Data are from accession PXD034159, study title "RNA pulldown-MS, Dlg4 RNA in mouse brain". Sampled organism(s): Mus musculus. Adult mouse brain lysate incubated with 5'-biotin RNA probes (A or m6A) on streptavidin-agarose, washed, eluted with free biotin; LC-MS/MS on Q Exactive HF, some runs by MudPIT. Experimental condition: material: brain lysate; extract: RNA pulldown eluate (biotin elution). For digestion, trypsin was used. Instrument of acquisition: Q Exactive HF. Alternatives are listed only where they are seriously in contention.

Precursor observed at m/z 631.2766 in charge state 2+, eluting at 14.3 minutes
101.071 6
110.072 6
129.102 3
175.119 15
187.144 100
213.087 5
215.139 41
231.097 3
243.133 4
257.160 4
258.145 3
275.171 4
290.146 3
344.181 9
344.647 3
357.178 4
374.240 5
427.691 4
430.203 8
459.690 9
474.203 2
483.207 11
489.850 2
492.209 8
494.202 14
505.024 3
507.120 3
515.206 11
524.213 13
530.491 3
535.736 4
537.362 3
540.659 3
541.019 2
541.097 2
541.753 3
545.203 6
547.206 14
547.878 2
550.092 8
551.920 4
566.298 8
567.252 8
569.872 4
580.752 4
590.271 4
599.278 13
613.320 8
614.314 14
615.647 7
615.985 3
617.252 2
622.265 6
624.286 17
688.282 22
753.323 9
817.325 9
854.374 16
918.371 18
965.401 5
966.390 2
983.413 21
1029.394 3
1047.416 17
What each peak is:
110.072 → imm H
175.119 → y1
187.144 → a2
213.087 → internal ET-H2O
215.139 → b2
231.097 → internal ET
243.133 → internal LE
290.146 → y2
344.181 → b3
344.647 → y6 2+
427.691 → y8-CH4SO 2+
430.203 → y4-CH4SO
459.690 → y8 2+
492.209 → y9-CH4SO 2+
494.202 → y4
515.206 → y9-H2O 2+
524.213 → y9 2+
580.752 → y10 2+
599.278 → p-CH4SO 2+
624.286 → y6-CH4SO
688.282 → y6
753.323 → y7-CH4SO
817.325 → y7
854.374 → y8-CH4SO
918.371 → y8
983.413 → y9-CH4SO
1047.416 → y9
Hits:
1. TLETEGHGM[+15.9949]DR, probability 0.99
Precursor mass error: -1.4 ppm; Backbone bonds with an ion: 8 of 10; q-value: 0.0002; Residues the ladder does not order: G6-H7, G8-M9